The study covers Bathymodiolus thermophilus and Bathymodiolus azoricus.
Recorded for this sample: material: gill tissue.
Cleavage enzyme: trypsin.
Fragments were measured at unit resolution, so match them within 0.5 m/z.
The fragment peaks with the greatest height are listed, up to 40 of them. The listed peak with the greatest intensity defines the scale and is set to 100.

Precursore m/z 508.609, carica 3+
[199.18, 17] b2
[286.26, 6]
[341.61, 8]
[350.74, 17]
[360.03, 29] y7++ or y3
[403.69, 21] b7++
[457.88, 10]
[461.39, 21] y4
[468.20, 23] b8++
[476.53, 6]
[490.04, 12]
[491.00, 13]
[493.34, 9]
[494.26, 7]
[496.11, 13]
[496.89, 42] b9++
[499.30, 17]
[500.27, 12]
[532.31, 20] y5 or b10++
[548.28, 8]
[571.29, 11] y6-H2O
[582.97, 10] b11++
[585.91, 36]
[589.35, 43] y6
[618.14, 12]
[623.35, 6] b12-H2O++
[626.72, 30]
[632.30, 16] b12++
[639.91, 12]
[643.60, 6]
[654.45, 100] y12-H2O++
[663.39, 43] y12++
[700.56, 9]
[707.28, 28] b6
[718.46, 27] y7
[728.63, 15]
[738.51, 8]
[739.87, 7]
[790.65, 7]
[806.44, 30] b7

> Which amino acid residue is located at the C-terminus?
K = lysine.

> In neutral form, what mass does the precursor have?
1522.805 Da, obtained as 3 × (m/z − 1.00728).

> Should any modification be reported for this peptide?
No modifications to list.

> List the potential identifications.
#1 VVFVDFVEGATVNK [confident, 99%]

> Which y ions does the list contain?
y4, y6, y7 and y12.